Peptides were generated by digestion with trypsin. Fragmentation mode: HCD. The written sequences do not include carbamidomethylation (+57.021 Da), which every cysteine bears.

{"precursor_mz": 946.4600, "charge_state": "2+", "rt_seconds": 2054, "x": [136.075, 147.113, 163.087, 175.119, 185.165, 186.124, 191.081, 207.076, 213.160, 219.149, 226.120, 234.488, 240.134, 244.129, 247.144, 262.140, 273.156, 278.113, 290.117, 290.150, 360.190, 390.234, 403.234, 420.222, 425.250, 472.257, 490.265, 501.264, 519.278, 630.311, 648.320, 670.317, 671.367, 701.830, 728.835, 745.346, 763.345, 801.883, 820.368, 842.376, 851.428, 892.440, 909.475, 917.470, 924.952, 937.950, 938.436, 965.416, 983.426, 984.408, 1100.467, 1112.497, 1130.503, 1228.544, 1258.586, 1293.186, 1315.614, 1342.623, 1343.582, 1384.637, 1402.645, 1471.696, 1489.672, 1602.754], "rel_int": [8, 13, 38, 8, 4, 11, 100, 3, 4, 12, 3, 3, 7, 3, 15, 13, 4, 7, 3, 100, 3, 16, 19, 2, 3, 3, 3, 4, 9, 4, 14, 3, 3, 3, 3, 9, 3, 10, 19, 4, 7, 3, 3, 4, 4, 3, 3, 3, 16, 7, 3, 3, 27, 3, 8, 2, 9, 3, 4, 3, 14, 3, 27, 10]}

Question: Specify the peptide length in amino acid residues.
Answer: 16 residues in total.

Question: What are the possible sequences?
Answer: {"[Carbamyl]-FVLSSGKFYGDEEKDK": 0.99}

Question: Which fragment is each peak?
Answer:
147.113 → y1
262.140 → y2
390.234 → y3
519.278 → y4
648.320 → y5
763.345 → y6
820.368 → y7
983.426 → y8
1130.503 → y9
1258.586 → y10
1315.614 → y11
1402.645 → y12
701.830 → y12^2
1489.672 → y13
745.346 → y13^2
1602.754 → y14
801.883 → y14^2
851.428 → y15^2
191.081 → b1
290.150 → b2
403.234 → b3
490.265 → b4
909.475 → b8
244.129 → y2-H2O
501.264 → y4-H2O
630.311 → y5-H2O
965.416 → y8-H2O
1112.497 → y9-H2O
1384.637 → y12-H2O
472.257 → b4-H2O
163.087 → a1
937.950 → precursor-NH3^2
185.165 → int. VL-CO
186.124 → int. GK
213.160 → int. VL
273.156 → int. SGK
360.190 → int. SSGK
420.222 → int. SGKF
136.075 → immonium Y

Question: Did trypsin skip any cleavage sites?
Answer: Number missed: 2, directly after K7 and K14.

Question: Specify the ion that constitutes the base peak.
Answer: m/z 290.150 is assigned as b2, that is, the first 2 residues (FV), charge 1+.

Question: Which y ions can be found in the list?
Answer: y1, y2, y3, y4, y5, y6, y7, y8, y9, y10, y11, y12, y13, y14 and y15.

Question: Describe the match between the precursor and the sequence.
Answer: Theory gives m/z 946.4573; the error is then +2.9 ppm.